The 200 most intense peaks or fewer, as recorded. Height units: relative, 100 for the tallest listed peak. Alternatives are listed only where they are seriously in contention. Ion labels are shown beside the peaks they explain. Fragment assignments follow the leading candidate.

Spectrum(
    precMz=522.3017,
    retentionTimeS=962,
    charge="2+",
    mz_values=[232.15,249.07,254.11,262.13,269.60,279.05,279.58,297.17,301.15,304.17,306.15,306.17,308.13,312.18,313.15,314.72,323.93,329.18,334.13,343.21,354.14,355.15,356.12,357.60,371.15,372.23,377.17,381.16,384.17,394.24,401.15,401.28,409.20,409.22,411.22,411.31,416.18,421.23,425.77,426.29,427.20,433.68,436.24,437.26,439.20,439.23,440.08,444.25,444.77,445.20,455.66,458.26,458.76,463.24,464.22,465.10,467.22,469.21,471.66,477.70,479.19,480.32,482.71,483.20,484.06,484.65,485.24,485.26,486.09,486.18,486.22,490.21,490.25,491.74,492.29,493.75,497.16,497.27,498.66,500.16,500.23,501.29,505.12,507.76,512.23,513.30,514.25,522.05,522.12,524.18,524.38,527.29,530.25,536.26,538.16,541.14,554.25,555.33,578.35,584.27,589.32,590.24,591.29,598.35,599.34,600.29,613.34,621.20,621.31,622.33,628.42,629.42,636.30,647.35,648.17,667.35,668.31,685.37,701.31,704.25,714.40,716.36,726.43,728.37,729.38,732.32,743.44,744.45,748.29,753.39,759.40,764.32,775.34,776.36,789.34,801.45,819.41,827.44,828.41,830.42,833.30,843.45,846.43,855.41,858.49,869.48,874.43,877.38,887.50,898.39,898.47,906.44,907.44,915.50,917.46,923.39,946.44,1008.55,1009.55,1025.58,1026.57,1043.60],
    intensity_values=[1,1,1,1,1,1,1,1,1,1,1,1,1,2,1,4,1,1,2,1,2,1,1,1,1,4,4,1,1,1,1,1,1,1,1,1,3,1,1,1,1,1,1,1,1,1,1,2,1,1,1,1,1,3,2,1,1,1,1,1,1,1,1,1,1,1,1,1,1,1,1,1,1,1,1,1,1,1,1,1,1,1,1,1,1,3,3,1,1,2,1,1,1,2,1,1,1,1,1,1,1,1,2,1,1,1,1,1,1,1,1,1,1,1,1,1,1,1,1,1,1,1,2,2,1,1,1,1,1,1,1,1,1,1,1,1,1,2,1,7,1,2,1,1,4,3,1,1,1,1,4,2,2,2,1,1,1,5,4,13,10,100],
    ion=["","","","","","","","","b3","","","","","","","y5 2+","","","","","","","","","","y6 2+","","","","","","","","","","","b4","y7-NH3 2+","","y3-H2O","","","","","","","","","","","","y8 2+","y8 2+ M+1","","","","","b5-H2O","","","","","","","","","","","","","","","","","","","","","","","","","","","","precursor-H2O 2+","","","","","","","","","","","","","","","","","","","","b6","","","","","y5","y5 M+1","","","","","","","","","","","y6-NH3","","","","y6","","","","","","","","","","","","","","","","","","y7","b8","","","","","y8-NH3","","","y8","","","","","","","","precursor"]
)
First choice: KGDDALLRR
P(correct): 0.90
Modified residues: none
Molecular formula: C43H78N16O14
Calculated mass: 1042.5883 Da
Share of listed intensity explained: 42%
Bond coverage: 6 of 8
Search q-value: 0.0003
From protein: UDP-2,3-diacylglucosamine pyrophosphatase LpxI (lpxI, Q9A716)
Residues: 102-110
Likely co-fragmented peptide: HSEVTLDDK (2+), giving 354.14 b3, 377.17 y3, 490.25 y4, 554.25 b5, 819.41 y7, 906.44 y8

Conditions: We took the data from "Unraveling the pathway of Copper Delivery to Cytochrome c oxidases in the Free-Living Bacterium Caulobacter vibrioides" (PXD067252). Species sampled: Caulobacter vibrioides NA1000. The sample: strain: NA1000; material: whole cells. The sample was digested using trypsin. The instrument was timsTOF Pro.